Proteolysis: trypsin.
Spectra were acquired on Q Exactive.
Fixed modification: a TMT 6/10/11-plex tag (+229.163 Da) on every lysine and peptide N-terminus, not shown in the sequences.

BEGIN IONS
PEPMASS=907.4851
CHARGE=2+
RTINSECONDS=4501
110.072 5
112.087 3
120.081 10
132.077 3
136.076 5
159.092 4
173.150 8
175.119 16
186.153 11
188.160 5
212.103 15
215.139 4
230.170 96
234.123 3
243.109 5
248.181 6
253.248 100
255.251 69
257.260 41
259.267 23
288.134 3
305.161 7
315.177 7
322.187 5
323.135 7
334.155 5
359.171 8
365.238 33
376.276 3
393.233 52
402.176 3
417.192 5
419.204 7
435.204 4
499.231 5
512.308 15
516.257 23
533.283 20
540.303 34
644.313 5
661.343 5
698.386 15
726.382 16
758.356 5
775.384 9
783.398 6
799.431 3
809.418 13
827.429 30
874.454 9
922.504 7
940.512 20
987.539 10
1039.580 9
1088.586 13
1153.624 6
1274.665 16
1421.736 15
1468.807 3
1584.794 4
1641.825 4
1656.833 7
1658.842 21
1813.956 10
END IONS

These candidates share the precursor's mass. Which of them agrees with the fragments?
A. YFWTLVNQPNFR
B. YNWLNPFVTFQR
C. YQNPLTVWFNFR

(A)

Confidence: very high
Labelled peaks: 112.087 = immonium R-17, 120.081 = immonium F, 136.076 = immonium Y, 159.092 = immonium W, 175.119 = y1, 212.103 = internal-PN, 215.139 = internal-TL, 230.170 = tag ion, 243.109 = internal-NQ, 288.134 = internal-WT, 305.161 = y2-17, 322.187 = y2, 334.155 = internal-FW, 359.171 = internal-PNF, 365.238 = a1, 393.233 = b1, 417.192 = internal-FWT-18, 419.204 = y3-17, 435.204 = internal-FWT, 512.308 = a2, 516.257 = y4-17, 533.283 = y4, 540.303 = b2, 644.313 = y5-17, 661.343 = y5, 698.386 = a3, 726.382 = b3, 758.356 = y6-17, 775.384 = y6, 799.431 = a4, 809.418 = b4-18, 827.429 = b4, 874.454 = y7, 922.504 = b5-18, 940.512 = b5, 987.539 = y8, 1039.580 = b6, 1088.586 = y9, 1153.624 = b7, 1274.665 = y10, 1421.736 = y11, 1813.956 = p